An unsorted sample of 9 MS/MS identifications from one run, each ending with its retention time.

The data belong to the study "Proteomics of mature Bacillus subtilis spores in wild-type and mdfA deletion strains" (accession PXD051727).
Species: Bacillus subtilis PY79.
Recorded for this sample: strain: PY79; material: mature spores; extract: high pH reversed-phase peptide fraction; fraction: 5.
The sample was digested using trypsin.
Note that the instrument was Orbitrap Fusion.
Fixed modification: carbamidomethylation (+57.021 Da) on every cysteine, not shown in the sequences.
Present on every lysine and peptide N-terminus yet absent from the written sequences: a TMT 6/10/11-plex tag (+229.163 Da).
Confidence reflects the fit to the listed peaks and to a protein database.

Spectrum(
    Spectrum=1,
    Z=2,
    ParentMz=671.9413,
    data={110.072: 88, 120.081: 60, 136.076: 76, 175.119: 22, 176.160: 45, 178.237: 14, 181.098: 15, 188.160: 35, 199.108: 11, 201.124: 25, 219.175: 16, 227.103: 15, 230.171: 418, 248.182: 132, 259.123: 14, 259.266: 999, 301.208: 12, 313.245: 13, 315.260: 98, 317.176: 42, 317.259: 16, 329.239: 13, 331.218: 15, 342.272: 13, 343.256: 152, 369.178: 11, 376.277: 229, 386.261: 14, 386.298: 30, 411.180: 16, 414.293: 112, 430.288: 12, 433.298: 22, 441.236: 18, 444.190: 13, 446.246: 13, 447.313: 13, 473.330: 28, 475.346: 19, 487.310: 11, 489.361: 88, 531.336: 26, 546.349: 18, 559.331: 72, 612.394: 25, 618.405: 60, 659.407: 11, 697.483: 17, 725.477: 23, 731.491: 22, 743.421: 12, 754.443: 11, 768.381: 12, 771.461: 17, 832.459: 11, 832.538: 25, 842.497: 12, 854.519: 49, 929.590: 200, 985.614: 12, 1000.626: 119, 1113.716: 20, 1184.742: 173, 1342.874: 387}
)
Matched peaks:
mz,ion
376.277,y(1)+
489.361,y(2)+
618.405,y(3)+
731.491,y(4)+
832.538,y(5)+
929.590,y(6)+
1000.626,y(7)+
343.256,b(1)+
414.293,b(2)+
612.394,b(4)+
725.477,b(5)+
854.519,b(6)+
315.260,a(1)+
386.298,a(2)+
697.483,a(5)+
1342.874,precursor+
441.236,internal-PTIE
230.171,tag ion
Peptide: IAPTIELK 99%
Recorded at 116.1 min

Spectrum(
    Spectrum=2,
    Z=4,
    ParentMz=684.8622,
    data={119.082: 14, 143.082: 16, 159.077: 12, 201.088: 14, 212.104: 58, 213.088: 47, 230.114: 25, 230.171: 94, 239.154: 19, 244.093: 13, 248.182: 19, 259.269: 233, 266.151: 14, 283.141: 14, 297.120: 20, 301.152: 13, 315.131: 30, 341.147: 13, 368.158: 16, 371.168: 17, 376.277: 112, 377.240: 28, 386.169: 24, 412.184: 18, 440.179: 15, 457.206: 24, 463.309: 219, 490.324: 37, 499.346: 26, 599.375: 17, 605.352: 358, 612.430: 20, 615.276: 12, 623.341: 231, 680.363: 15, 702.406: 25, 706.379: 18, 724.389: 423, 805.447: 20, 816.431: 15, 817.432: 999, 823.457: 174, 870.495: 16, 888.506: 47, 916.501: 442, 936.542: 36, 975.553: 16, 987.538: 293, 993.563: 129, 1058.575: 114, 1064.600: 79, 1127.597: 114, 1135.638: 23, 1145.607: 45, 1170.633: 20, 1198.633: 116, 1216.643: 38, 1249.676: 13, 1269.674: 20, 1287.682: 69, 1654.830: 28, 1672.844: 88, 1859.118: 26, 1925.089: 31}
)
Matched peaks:
mz,ion
376.277,y(1)+
463.309,y(2)+
623.341,y(3)+
724.389,y(4)+
823.457,y(5)+
936.542,y(6)+
993.563,y(7)+
1064.600,y(8)+
1135.638,y(9)+
1249.676,y(10)+
377.240,b(1)+
490.324,b(2)+
605.352,b(3)+
702.406,b(4)+
817.432,b(5)+
916.501,b(6)+
987.538,b(7)+
1058.575,b(8)+
1145.607,b(9)+
1216.643,b(10)+
1287.682,b(11)+
1672.844,b(15)+
706.379,y(4)-H2O+
805.447,y(5)-H2O+
975.553,y(7)-H2O+
1127.597,b(9)-H2O+
1198.633,b(10)-H2O+
1269.674,b(11)-H2O+
1654.830,b(15)-H2O+
888.506,a(6)+
680.363,precursor-H2O++++
143.082,internal-AA
159.077,internal-AS
201.088,internal-AE
212.104,internal-AAS-H2O
213.088,internal-DP
230.114,internal-AAS
244.093,internal-EN
297.120,internal-AEN-H2O
301.152,internal-AASA
315.131,internal-AEN
386.169,internal-AAEN
230.171,tag ion
Peptide: FLDPDVAASAAAENAAGLVTCSK 99%
Recorded at 92.7 min

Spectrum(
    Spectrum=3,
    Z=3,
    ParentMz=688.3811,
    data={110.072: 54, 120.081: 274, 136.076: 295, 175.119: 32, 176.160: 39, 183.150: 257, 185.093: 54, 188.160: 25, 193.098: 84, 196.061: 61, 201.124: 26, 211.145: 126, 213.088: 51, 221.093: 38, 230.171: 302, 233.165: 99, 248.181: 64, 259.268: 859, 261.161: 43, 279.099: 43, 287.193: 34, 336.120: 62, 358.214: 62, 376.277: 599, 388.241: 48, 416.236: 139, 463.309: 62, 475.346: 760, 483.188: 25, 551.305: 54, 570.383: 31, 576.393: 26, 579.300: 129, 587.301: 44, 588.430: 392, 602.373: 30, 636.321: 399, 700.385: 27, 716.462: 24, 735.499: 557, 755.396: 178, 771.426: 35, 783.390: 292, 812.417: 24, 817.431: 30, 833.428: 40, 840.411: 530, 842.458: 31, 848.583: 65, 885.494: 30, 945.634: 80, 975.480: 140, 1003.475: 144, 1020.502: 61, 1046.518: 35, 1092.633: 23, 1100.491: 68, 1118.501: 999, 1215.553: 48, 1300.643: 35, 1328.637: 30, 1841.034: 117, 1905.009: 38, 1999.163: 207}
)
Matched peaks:
mz,ion
376.277,y(1)+
475.346,y(2)+
588.430,y(3)+
735.499,y(4)+
848.583,y(5)+
945.634,y(6)+
287.193,b(1)+
416.236,b(2)+
579.300,b(3)+
636.321,b(4)+
783.390,b(5)+
840.411,b(6)+
1003.475,b(7)+
1118.501,b(8)+
1215.553,b(9)+
1328.637,b(10)+
1100.491,b(8)-H2O+
388.241,a(2)+
551.305,a(3)+
755.396,a(5)+
812.417,a(6)+
975.480,a(7)+
1300.643,a(10)+
183.150,internal-PI-CO
185.093,internal-DP-CO
193.098,internal-YG-CO
211.145,internal-PI
213.088,internal-DP
221.093,internal-YG
233.165,internal-IF-CO
261.161,internal-IF
279.099,internal-YD
336.120,internal-GYD
358.214,internal-PIF
483.188,internal-FGYD
120.081,immonium F
136.076,immonium Y
230.171,tag ion
Peptide: GEYGFGYDPIFIVK 99%
Recorded at 95.9 min

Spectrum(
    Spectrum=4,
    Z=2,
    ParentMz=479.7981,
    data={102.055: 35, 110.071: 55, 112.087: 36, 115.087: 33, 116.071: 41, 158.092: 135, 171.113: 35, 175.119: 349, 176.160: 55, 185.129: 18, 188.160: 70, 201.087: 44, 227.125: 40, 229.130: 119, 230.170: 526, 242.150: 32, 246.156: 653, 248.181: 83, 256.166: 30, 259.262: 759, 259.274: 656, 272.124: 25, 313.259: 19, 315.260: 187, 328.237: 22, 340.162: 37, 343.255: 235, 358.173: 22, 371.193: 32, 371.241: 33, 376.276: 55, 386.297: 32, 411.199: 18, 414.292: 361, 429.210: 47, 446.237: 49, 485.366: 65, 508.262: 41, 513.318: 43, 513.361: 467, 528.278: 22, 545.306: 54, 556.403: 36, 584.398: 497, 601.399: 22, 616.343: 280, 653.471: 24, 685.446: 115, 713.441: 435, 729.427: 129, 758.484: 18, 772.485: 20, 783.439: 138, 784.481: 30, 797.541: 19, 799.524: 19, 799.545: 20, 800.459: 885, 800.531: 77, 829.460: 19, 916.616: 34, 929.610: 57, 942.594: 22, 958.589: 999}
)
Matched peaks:
mz,ion
175.119,y(1)+
246.156,y(2)+
446.237,y(4)+
545.306,y(5)+
616.343,y(6)+
343.255,b(1)+
414.292,b(2)+
513.361,b(3)+
584.398,b(4)+
713.441,b(5)+
784.481,b(6)+
158.092,y(1)-NH3+
229.130,y(2)-NH3+
358.173,y(3)-NH3+
429.210,y(4)-NH3+
528.278,y(5)-NH3+
315.260,a(1)+
386.297,a(2)+
485.366,a(3)+
556.403,a(4)+
685.446,a(5)+
958.589,precursor+
171.113,internal-AV
201.087,internal-AE
242.150,internal-AVA
272.124,internal-AEA
371.193,internal-AVAE
102.055,immonium E
112.087,immonium R-NH3
230.170,tag ion
Peptide: IAVAEAR 99%
Recorded at 31.4 min

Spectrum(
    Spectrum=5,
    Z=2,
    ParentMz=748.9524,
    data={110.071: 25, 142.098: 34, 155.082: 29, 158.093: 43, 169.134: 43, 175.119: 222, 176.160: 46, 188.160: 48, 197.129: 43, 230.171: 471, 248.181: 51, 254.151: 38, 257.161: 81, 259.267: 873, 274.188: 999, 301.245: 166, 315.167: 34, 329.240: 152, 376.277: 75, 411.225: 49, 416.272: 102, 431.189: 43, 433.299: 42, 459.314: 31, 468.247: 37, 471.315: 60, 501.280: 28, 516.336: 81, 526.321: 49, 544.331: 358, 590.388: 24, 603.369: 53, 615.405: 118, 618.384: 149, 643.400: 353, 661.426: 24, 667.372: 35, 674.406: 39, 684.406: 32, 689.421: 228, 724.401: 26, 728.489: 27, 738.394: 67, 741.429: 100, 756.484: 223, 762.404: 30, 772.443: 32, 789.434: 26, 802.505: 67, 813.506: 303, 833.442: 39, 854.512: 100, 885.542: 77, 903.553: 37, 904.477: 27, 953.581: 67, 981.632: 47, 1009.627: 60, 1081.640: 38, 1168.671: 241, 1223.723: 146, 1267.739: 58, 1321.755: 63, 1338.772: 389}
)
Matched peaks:
mz,ion
175.119,y(1)+
274.188,y(2)+
684.406,y(6)+
741.429,y(7)+
854.512,y(8)+
953.581,y(9)+
1081.640,y(10)+
1168.671,y(11)+
329.240,b(1)+
416.272,b(2)+
544.331,b(3)+
643.400,b(4)+
756.484,b(5)+
813.506,b(6)+
1009.627,b(8)+
1223.723,b(10)+
158.093,y(1)-NH3+
257.161,y(2)-NH3+
724.401,y(7)-NH3+
526.321,b(3)-H2O+
301.245,a(1)+
516.336,a(3)+
615.405,a(4)+
728.489,a(5)+
981.632,a(8)+
155.082,internal-GP
169.134,internal-PV-CO
197.129,internal-PV
254.151,internal-GPV
315.167,internal-SQV
411.225,internal-PVVD
230.171,tag ion
Peptide: VSQVLGPVVDVR 99%
Probable co-eluting peptide: IGAFALTEAGSGSDAGSM(ox)K, 3+, precursor 748.72. Ions: y(1)+ 376.277, b(3)+ 471.315, b(4)+ 618.384, b(5)+ 689.421, b(6)+ 802.505, b(7)+ 903.553
Recorded at 67.5 min

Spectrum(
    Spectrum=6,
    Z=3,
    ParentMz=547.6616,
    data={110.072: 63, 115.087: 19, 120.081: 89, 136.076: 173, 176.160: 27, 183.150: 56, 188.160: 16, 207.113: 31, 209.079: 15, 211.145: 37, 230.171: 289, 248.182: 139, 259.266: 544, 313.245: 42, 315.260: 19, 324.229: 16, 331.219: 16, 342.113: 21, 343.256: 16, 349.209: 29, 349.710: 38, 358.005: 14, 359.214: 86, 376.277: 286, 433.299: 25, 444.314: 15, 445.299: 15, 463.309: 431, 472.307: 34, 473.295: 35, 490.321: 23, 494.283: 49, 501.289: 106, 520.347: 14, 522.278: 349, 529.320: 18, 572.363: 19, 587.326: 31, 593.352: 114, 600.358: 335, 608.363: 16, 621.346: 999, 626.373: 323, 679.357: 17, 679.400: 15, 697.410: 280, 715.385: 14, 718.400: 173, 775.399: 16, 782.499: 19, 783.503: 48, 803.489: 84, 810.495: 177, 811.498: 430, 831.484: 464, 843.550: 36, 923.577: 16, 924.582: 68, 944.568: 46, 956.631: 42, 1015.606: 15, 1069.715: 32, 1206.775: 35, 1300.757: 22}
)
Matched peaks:
mz,ion
376.277,y(1)+
463.309,y(2)+
626.373,y(3)+
697.410,y(4)+
349.209,y(4)++
810.495,y(5)+
923.577,y(6)+
359.214,b(1)+
522.278,b(2)+
621.346,b(3)+
718.400,b(4)+
831.484,b(5)+
944.568,b(6)+
1015.606,b(7)+
445.299,y(2)-H2O+
608.363,y(3)-H2O+
679.400,y(4)-H2O+
331.219,a(1)+
494.283,a(2)+
593.352,a(3)+
803.489,a(5)+
183.150,internal-PI-CO
211.145,internal-PI
324.229,internal-PIL
136.076,immonium Y
230.171,tag ion
Peptide: EYVPILAYSK 99%
Recorded at 74.4 min

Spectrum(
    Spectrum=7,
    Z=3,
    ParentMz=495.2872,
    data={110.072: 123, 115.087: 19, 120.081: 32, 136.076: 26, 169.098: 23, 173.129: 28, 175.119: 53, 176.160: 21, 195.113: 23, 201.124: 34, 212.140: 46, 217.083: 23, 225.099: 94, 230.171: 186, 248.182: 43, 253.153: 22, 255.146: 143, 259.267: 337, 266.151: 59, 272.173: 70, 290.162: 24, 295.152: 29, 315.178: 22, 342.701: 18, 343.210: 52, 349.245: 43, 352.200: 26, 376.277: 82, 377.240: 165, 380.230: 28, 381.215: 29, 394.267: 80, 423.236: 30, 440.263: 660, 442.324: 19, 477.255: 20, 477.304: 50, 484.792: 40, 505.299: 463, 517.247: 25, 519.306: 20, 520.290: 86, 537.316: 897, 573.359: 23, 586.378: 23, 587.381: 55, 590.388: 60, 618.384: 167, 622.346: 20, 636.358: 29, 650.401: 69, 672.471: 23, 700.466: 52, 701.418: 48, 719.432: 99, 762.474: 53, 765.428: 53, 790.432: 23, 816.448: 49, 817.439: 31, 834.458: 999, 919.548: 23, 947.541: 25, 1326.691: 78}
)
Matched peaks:
mz,ion
175.119,y(1)+
272.173,y(2)+
343.210,y(3)+
440.263,y(4)+
537.316,y(5)+
650.401,y(6)+
765.428,y(7)+
377.240,b(1)+
505.299,b(2)+
618.384,b(3)+
719.432,b(4)+
834.458,b(5)+
947.541,b(6)+
255.146,y(2)-NH3+
423.236,y(4)-NH3+
520.290,y(5)-NH3+
701.418,b(4)-H2O+
816.448,b(5)-H2O+
817.439,b(5)-NH3+
349.245,a(1)+
477.304,a(2)+
590.388,a(3)+
919.548,a(6)+
169.098,internal-PA
195.113,internal-PP
217.083,internal-TD
266.151,internal-PPA
120.081,immonium F
230.171,tag ion
Peptide: FQLTDIPPAPR 99%
Recorded at 69.4 min

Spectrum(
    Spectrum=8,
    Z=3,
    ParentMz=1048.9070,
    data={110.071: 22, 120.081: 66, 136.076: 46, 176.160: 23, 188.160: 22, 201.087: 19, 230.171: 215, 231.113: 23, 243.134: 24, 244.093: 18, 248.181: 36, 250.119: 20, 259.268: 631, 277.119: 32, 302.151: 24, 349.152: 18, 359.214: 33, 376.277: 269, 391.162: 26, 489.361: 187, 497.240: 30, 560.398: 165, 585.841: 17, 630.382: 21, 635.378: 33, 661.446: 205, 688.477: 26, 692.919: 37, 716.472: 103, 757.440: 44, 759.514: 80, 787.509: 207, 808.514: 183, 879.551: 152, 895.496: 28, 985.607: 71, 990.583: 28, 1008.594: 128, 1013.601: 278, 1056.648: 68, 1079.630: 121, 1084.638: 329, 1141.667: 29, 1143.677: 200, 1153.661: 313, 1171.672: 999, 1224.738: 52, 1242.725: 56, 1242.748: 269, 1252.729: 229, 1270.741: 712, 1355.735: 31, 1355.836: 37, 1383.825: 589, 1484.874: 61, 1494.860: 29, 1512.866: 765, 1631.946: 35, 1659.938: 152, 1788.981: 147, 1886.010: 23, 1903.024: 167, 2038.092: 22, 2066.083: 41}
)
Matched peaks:
mz,ion
376.277,y(1)+
489.361,y(2)+
560.398,y(3)+
661.446,y(4)+
808.514,y(5)+
879.551,y(6)+
1008.594,y(7)+
1079.630,y(8)+
359.214,b(1)+
716.472,b(2)+
787.509,b(3)+
1013.601,b(5)+
1084.638,b(6)+
1171.672,b(7)+
1270.741,b(8)+
1383.825,b(9)+
1512.866,b(10)+
1659.938,b(11)+
1788.981,b(12)+
1903.024,b(13)+
2066.083,b(14)+
990.583,y(7)-H2O+
1153.661,b(7)-H2O+
1252.729,b(8)-H2O+
1494.860,b(10)-H2O+
1886.010,b(13)-NH3+
688.477,a(2)+
759.514,a(3)+
985.607,a(5)+
1056.648,a(6)+
1143.677,a(7)+
1242.748,a(8)+
1355.836,a(9)+
1484.874,a(10)+
1631.946,a(11)+
2038.092,a(14)+
201.087,internal-EA
243.134,internal-LE
244.093,internal-EN
277.119,internal-EF
349.152,internal-NYA
391.162,internal-FEN
120.081,immonium F
136.076,immonium Y
230.171,tag ion
Peptide: EKAPEASVLEFENYAEAFTALK 99%
Recorded at 105.4 min

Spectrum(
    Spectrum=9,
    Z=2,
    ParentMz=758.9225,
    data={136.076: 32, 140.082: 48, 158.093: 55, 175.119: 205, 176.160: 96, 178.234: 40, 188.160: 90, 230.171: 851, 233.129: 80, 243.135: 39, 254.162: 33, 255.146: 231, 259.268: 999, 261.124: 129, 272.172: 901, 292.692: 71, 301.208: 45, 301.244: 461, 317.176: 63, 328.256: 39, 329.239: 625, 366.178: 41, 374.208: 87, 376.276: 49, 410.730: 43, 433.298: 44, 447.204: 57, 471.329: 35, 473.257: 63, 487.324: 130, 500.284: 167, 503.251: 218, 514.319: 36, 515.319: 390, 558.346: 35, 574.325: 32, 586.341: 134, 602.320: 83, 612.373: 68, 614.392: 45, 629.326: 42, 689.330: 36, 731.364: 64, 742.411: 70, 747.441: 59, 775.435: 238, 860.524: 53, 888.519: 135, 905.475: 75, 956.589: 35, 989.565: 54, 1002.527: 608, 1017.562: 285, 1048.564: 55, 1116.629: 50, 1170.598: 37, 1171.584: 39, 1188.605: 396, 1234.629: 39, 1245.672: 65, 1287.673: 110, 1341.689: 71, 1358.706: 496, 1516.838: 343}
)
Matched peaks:
mz,ion
175.119,y(1)+
272.172,y(2)+
500.284,y(4)+
629.326,y(5)+
742.411,y(6)+
905.475,y(7)+
1002.527,y(8)+
1188.605,y(9)+
329.239,b(1)+
515.319,b(2)+
612.373,b(3)+
775.435,b(4)+
888.519,b(5)+
1017.562,b(6)+
1116.629,b(7)+
1245.672,b(8)+
158.093,y(1)-NH3+
254.162,y(2)-H2O+
255.146,y(2)-NH3+
1170.598,y(9)-H2O+
1171.584,y(9)-NH3+
301.244,a(1)+
487.324,a(2)+
747.441,a(4)+
860.524,a(5)+
989.565,a(6)+
1516.838,precursor+
233.129,internal-PY-CO
243.135,internal-LE
261.124,internal-PY
374.208,internal-PYL
447.204,internal-WPY
503.251,internal-PYLE
602.320,internal-PYLEV
731.364,internal-PYLEVE
136.076,immonium Y
230.171,tag ion
Peptide: VWPYLEVEPR 99%
Recorded at 77.3 min